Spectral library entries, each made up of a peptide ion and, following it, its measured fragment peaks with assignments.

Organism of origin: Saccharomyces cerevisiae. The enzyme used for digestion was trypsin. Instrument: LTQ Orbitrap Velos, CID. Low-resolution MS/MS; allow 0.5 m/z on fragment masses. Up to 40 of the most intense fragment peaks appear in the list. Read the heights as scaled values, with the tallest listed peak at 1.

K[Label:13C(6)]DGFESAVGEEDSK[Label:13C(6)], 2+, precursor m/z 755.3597
232.17 : 0.066 <b(2)-H2O>
240.19 : 0.274 <y(2)>
250.24 : 0.088 <b(2)>
355.32 : 0.110 <y(3)>
426.20 : 0.100
427.23 : 0.077
448.27 : 0.061
466.35 : 0.118 <y(4)-H2O>
484.34 : 0.142 <y(4)>
530.23 : 0.072
565.30 : 0.063 <b(5)-H2O>
583.28 : 0.181 <b(5)>
652.32 : 0.098 <b(6)-H2O or y(6)-H2O>
670.40 : 1.000 <y(6) or b(6)>
671.42 : 0.210
688.72 : 0.059
706.39 : 0.065
723.36 : 0.116 <b(7)-H2O>
724.49 : 0.075
769.48 : 0.236 <y(7)>
770.50 : 0.064 <y(7) M+1>
812.71 : 0.060
822.51 : 0.130 <b(8)-H2O>
823.48 : 0.068
840.48 : 0.588 <y(8)>
841.60 : 0.189 <y(8) M+1>
927.51 : 0.571 <y(9)>
928.54 : 0.153 <y(9) M+1>
1026.54 : 0.164 <b(10)>
1056.52 : 0.183 <y(10)>
1057.49 : 0.087 <y(10) M+1>
1155.58 : 0.088 <b(11)>
1252.63 : 0.060 <b(12)-H2O>
1260.60 : 0.272 <y(12)>
1261.58 : 0.146 <y(12) M+1>
1270.54 : 0.505 <b(12)>
1271.57 : 0.261 <b(12) M+1>
1357.62 : 0.104 <b(13)>
1375.62 : 0.380 <y(13)>
1376.61 : 0.219 <y(13) M+1>
P(correct): 0.99